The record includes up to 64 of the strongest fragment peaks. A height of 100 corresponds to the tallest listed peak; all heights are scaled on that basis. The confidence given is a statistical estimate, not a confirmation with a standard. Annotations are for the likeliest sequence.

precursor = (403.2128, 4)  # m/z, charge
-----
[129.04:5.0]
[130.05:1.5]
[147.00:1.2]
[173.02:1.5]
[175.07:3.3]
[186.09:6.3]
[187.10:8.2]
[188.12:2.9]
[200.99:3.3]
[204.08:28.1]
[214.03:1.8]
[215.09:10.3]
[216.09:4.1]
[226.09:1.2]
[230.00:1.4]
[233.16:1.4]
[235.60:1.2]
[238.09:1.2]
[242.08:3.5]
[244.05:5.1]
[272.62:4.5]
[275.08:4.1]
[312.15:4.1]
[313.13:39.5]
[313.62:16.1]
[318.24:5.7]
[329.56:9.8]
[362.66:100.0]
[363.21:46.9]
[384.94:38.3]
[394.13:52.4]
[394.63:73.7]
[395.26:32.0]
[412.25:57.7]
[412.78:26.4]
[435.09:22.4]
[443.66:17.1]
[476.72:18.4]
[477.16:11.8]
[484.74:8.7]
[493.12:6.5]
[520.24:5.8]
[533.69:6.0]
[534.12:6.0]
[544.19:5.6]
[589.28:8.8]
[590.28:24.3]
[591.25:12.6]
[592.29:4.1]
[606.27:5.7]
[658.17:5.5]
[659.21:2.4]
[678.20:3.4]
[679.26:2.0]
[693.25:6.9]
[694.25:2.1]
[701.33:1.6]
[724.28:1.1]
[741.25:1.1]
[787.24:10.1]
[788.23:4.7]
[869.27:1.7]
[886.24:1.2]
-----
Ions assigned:
| m/z | ion |
|---|---|
| 175.07 | y1+ |
| 272.62 | b5++ |
| 313.13 | y5++ |
| 329.56 | b6++ |
| 362.66 | y6++ |
| 394.63 | b7++ |
| 412.25 | y7++ |
| 435.09 | b8-H2O++ or b8-NH3++ |
| 443.66 | b8++ |
| 476.72 | y8++ |
| 534.12 | y9++ |
| 544.19 | b5+ |
| 658.17 | b6+ |
| 659.21 | b6+ isotope |
| 787.24 | b7+ |
| 788.23 | b7+ isotope |
Proposed peptide: KDNEGNEVVPKPQR
ID confidence: confident, 99%
Other candidates: none found
Formula: C67H112N22O24
Monoisotopic mass: 1608.8220 Da
Mass error: +0.1 ppm
Cleavages seen: 6 of 13
Protein match: General transcription and DNA repair factor IIH subunit TFB1 (TFB1, P32776)
Protein's organism: Saccharomyces cerevisiae
Neutral mass: 1608.822 Da

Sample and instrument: Sample source (organism): Saccharomyces cerevisiae. Sample details: material: Rad3-protein A immunoprecipitate (TFIIH) from whole-cell extract; medium: CSM minus leucine; extract: IgG pull-down, TEV elution, trypsin digest. Enzyme: trypsin. Mass spectrometer: Orbitrap Eclipse. MS2 resolution: low (0.5 m/z tolerance).